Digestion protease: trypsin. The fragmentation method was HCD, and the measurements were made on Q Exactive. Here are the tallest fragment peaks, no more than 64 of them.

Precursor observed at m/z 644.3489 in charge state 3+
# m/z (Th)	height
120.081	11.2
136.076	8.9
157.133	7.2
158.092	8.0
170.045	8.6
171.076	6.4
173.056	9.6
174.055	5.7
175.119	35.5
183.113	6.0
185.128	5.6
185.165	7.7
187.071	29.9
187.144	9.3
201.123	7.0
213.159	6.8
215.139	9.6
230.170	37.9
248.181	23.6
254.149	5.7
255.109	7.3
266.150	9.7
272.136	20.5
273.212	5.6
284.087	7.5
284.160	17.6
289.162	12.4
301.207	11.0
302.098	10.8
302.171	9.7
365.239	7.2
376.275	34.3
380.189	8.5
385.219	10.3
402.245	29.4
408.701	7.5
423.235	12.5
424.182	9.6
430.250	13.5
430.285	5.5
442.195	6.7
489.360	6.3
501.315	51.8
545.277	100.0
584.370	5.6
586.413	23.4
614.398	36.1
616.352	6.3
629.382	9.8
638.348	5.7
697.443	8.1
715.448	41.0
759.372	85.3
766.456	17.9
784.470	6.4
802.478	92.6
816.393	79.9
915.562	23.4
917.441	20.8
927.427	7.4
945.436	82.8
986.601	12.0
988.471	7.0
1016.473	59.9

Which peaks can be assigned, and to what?
175.119 is y1, 289.162 is y2, 402.245 is y3, 501.315 is y4, 614.398 is y5, 715.448 is y6, 802.478 is y7, 915.562 is y8, 986.601 is y9, 301.207 is b1, 430.250 is b2, 545.277 is b3, 759.372 is b5, 816.393 is b6, 945.436 is b7, 1016.473 is b8, 158.092 is y1-NH3, 272.136 is y2-NH3, 385.219 is y3-NH3, 784.470 is y7-H2O, 927.427 is b7-H2O, 273.212 is a1, 917.441 is a7, 638.348 is precursor-H2O^3, 157.133 is int. AL-CO, 173.056 is int. DG, 183.113 is int. LS-H2O, 185.128 is int. AL, 185.165 is int. LV-CO, 187.071 is int. GE, 187.144 is int. TL-CO, 201.123 is int. LS, 213.159 is int. LV, 215.139 is int. TL, 284.087 is int. DGE-H2O, 284.160 is int. LST-H2O, 302.098 is int. DGE, 302.171 is int. LST, 230.170 is cleaved tag

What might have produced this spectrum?
(tmt)-AEDVDGEALSTLVLNR
Confidence in the match: secure, 99%

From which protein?
60 kDa heat shock protein, mitochondrial (HSPD1, P10809), residues 275 to 290.

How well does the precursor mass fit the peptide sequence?
The mass error is +2.0 ppm, as the calculated m/z is 644.3476.

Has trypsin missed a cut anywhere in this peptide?
Zero missed sites.